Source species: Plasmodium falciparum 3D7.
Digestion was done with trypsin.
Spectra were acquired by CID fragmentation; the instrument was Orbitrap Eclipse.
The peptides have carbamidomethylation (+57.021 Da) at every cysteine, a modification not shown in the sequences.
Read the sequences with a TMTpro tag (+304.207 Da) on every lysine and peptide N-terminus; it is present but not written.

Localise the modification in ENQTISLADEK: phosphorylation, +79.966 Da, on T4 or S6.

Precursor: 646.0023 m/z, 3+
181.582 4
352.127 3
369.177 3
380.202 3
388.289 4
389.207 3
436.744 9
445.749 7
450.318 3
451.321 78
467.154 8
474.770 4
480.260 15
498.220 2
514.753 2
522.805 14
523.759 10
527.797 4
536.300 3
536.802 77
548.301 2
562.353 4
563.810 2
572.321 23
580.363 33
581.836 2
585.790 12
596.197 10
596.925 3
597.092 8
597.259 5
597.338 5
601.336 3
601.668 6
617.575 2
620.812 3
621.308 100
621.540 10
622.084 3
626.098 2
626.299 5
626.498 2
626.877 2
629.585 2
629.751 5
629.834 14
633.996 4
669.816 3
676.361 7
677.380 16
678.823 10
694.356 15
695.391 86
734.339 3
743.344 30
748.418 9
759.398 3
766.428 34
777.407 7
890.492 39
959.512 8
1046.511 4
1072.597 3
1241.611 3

What is seen for y6++ at 523.759, b4 at 777.407 and b5 at 890.492 fits S6 and does not fit T4. The modification is on S6: ENQTIS(+79.97)LADEK.

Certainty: 99%
Peak annotations:
  451.321 y1
  580.363 y2
  695.391 y3
  766.428 y4
  1046.511 y6
  523.759 y6++
  548.301 b2
  676.361 b3
  777.407 b4
  890.492 b5
  1241.611 b8
  562.353 y2-H2O
  677.380 y3-H2O
  748.418 y4-H2O
  474.770 y6-H3PO4++
  514.753 y6-H2O++
  581.836 y8-H3PO4++
  759.398 b4-H2O
  959.512 b6-H3PO4
  1072.597 b7-H3PO4
  352.127 int(S(+79.97)LA)
  467.154 int(S(+79.97)LAD)